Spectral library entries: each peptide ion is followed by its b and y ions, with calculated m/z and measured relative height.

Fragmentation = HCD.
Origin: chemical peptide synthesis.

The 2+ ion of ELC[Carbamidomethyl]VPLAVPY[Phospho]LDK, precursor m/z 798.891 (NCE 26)
243.134 3 b2
403.165 33 b3
502.233 9 b4
548.278 12 y9++
597.812 2 y10++
677.827 1 y11++
715.306 35 y5
783.407 3 b7
814.375 10 y6
882.475 2 b8
885.412 8 y7
998.496 3 y8
1095.549 100 y9
1194.617 7 y10
1354.648 1 y11

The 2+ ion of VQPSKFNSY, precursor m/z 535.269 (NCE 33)
182.081 14 y1
228.134 42 b2
269.113 6 y2
373.179 2 y6++
421.706 20 y7++
530.225 2 y4
658.320 10 y5
745.352 11 y6
842.404 100 y7

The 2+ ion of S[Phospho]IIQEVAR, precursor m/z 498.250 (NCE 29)
175.119 7 y1
246.156 7 y2
281.090 6 b2
301.666 3 y5++
345.224 11 y3
358.208 18 y6++
394.174 2 b3
474.267 38 y4
602.326 100 y5
715.410 58 y6
828.494 4 y7

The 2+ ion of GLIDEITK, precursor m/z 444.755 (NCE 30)
147.113 8 y1
171.113 22 b2
248.160 22 y2
284.197 2 b3
359.703 9 y6++
361.245 10 y3
416.245 2 y7++
490.287 17 y4
605.314 74 y5
718.398 100 y6

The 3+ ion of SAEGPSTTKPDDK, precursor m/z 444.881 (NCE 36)
147.113 24 y1
159.076 57 b2
189.087 1 y3++
237.613 1 y4++
262.140 72 y2
288.119 2 b3
345.140 1 b4
377.167 10 y3
402.709 3 y7++
446.225 4 y8++
474.219 100 y4
494.751 12 y9++
523.262 10 y10++
602.314 14 y5
703.362 17 y6
804.410 17 y7
891.442 24 y8
988.495 2 y9
1045.516 2 y10

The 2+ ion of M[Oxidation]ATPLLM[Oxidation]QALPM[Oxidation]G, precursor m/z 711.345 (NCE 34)
219.080 16 b2
223.075 18 y2
320.127 100 y3
433.212 5 y4
530.264 4 b5
643.348 5 b6
790.384 2 b7
989.479 4 b9
1102.563 2 y10

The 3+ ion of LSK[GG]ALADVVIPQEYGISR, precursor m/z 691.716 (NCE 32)
175.119 3 y1
201.123 2 b2
262.151 1 y2
407.227 4 b7++
432.257 5 y4
443.261 2 b3
456.761 2 b8++
475.241 33 y8++
514.298 3 b4
531.783 3 y9++
595.320 8 y5
627.382 5 b5
698.420 3 b6
724.362 12 y6
813.446 16 b7
852.421 10 y7
912.515 26 b8
949.474 100 y8
1011.583 18 b9
1062.558 10 y9
1124.667 2 b10
1161.626 1 y10

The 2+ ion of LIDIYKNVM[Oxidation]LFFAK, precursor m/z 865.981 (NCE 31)
147.113 17 y1
218.150 21 y2
227.175 20 b2
342.202 100 b3
365.218 29 y3
455.286 17 b4
512.287 12 y4
553.799 9 b9++
557.310 8 y9++
610.341 5 b10++
618.350 8 b5
625.371 9 y5
638.842 6 y10++
695.384 8 y11++
752.897 20 y12++
772.406 7 y6
809.439 7 y13++
860.488 5 b7
871.475 5 y7
959.556 7 b8
985.518 20 y8
1106.591 6 b9
1113.613 22 y9
1219.676 6 b10
1276.676 21 y10
1366.744 4 b11
1504.787 8 y12

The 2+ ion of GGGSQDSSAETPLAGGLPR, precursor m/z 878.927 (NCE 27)
172.072 1 b3
175.119 1 y1
259.104 5 b4
272.172 25 y2
385.256 3 y3
387.162 5 b5
442.277 6 y4
499.299 30 y5
502.189 12 b6
570.336 16 y6
589.221 6 b7
676.253 6 b8
683.420 3 y7
747.290 7 b9
749.878 4 y15++
780.473 100 y8
876.333 10 b10
881.520 52 y9
977.381 15 b11
1010.563 45 y10
1081.600 40 y11
1168.632 37 y12
1187.517 3 b13
1255.664 35 y13
1258.555 6 b14
1370.691 32 y14
1485.682 6 b17
1498.750 1 y15